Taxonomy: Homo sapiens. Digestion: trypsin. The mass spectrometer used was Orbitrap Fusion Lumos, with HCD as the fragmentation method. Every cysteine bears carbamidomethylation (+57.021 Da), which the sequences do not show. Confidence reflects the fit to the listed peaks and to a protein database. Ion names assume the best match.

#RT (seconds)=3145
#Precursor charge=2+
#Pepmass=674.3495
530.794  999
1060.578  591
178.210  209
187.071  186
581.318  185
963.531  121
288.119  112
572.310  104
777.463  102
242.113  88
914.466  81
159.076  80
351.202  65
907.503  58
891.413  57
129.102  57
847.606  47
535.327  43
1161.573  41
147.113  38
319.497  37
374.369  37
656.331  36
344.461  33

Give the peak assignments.
147.113 = y1+, 351.202 = y3+, 535.327 = y5+, 777.463 = y6+, 963.531 = y8+, 1060.578 = y9+, 530.794 = y9++, 581.318 = y10++, 187.071 = b2+, 288.119 = b3+, 129.102 = y1-H2O+, 572.310 = y10-H2O++, 159.076 = a2+

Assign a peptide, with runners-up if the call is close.
DATPGEK(+114.04)ALGFK
Certainty: 99%

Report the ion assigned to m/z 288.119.
m/z 288.119 is due to b3+, that is, the first 3 residues (DAT), charge 1+.

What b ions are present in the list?
b2 and b3.

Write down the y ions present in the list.
y1, y3, y5, y6, y8, y9 and y10.